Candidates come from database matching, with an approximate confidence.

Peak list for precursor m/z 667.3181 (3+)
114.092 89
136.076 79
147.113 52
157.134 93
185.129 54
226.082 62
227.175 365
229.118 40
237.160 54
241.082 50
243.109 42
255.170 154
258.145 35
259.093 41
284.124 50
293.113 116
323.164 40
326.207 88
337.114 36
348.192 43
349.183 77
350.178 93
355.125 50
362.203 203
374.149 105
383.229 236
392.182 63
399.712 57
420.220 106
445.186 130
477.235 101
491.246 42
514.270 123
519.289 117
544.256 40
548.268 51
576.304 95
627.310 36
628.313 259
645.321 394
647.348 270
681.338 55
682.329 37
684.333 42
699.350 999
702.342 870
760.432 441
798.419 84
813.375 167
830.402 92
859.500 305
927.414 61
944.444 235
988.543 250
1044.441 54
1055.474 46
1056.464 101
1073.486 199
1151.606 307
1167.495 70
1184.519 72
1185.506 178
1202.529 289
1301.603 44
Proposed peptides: {"(+42.01)-VIAGMNAVEENQGPGESQK": "probable"}
Elemental formula: C82H134N24O32S
Explained intensity: 68%
Protein's organism: Homo sapiens
Measured neutral mass: 1998.932 Da
Stretches of unproven order: V1-I2, S17-Q18
Fragment matches:
- 114.09: a1
- 147.11: y1
- 157.13: IA-CO internal
- 185.13: IA internal
- 227.18: a2
- 229.12: VE internal
- 237.16: b2-H2O
- 241.08: EE-H2O internal
- 243.11: NQ internal
- 255.17: b2
- 258.15: y2-NH3
- 259.09: EE internal
- 284.12: PGE internal
- 323.16: y6^2
- 326.21: b3
- 362.20: y3
- 374.15: AGMN internal
- 383.23: b4
- 491.25: y4
- 514.27: b5
- 548.27: y5
- 627.31: y6-H2O
- 628.31: b6
- 645.32: y6
- 681.34: b7-H2O
- 682.33: b7-NH3
- 684.33: y7-H2O
- 699.35: b7
- 702.34: y7
- 798.42: b8
- 813.38: y8-NH3
- 830.40: y8
- 927.41: y9-NH3
- 944.44: y9
- 1055.47: y10-H2O
- 1056.46: y10-NH3
- 1073.49: y10
- 1184.52: y11-H2O
- 1185.51: y11-NH3
- 1202.53: y11
- 1301.60: y12

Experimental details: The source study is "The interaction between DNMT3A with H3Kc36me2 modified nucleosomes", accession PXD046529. The sample material stems from Homo sapiens. Sample details: material: recombinant DNMT3A1 (1-427) in complex with H3Kc36me2 nucleosomes; treatment: EDC/sulfo-NHS cross-linking; extract: gel bands above DNMT3A1 1-427, tryptic digest. Protease: trypsin. These spectra were measured on Orbitrap Fusion Lumos.